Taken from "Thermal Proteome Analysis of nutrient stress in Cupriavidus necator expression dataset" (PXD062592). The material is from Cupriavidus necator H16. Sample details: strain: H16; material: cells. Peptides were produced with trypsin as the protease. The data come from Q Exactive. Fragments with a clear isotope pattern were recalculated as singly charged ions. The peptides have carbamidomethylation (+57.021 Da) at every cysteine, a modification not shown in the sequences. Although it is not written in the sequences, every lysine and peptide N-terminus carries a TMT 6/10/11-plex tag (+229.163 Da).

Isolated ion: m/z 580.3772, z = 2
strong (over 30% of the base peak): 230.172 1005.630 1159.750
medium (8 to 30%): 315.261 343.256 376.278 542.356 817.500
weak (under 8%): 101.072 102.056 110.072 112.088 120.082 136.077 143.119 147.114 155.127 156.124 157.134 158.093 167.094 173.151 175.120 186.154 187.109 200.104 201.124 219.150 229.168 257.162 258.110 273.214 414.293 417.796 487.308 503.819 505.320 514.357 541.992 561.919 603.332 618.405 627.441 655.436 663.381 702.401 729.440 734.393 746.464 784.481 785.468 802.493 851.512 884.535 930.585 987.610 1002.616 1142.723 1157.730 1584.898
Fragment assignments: E immonium (102.056), internal AAG (200.104), cleaved tag (230.172), a1 (315.261), b1 (343.256), y1 (376.278), b2 (414.293), y2-H2O (487.308), y2 (505.320), a4 (514.357), b4 (542.356), y3 (618.405), a5 (627.441), b5 (655.436), y5-NH3 (729.440), y5 (746.464), b6 (784.481), y6 (817.500), precursor (1159.750)
Sequence: LAAGLEK
Assignment confidence: 0.95
Modified residues: only the fixed ones; Elemental formula: C47[13C]8H96N10[15N]2O14; Precursor mass error: +1.8 ppm; Bond coverage: 5 of 6; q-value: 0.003; Source protein: Glycine dehydrogenase (decarboxylating) (gcvP, Q0K5P3); Residues: 384-390; Protein's organism: Cupriavidus necator; Neutral mass: 1158.740 Da; Peptide ends: one end was not made by the enzyme